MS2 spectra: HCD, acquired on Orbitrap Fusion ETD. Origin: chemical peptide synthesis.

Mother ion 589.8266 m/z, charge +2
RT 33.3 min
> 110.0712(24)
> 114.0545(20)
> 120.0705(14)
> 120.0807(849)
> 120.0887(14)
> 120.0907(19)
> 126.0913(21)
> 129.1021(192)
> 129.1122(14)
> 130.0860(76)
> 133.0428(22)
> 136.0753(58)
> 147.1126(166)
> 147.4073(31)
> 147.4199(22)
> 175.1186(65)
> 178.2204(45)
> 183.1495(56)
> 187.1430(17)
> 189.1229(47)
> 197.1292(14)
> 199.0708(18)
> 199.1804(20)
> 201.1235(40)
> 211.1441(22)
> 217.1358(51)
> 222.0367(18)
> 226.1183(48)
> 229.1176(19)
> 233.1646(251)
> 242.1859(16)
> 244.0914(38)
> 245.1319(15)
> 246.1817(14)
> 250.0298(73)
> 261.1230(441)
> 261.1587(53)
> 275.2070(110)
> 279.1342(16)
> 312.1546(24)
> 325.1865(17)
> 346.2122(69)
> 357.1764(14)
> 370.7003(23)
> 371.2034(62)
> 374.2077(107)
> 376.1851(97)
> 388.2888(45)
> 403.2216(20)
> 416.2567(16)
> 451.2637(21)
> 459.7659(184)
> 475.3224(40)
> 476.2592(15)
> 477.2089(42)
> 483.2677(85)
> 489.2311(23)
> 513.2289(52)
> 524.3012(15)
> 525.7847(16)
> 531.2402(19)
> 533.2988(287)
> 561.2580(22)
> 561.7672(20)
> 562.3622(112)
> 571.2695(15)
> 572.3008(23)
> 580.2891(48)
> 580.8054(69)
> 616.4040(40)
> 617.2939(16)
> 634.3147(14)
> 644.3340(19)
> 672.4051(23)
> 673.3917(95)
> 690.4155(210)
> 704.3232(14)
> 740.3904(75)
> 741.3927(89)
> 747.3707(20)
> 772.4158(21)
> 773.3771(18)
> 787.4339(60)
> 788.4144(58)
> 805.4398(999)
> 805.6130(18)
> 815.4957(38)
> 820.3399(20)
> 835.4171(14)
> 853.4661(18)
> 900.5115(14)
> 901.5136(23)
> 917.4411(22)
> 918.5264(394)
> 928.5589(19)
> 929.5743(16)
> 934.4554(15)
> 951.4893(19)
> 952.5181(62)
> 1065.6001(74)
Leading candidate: (ac)-AFIDQSSLKK
Probability: 0.80
Could also be: anything else (0.20)
Precursor neutral mass: 1177.639 Da
Marked peaks:
114.05	b1
120.08	imm. F
129.10	y1-H2O
130.09	y1-NH3
147.11	y1
201.12	int(SL)
229.12	int(ID)
233.16	int(FI-CO)
242.19	int(LK)
244.09	int(DQ)
261.12	b2
261.16	int(FI)
275.21	y2
346.21	a3
357.18	int(IDQ)
374.21	b3
376.19	int(FID)
388.29	y3
403.22	y7++
459.77	y8++
475.32	y4
489.23	b4
524.30	y9-H2O++
533.30	y9++
562.36	y5
617.29	b5
672.41	y6-H2O
673.39	y6-NH3
690.42	y6
704.32	b6
787.43	y7-H2O
788.41	y7-NH3
805.44	y7
900.51	y8-H2O
918.53	y8
1065.60	y9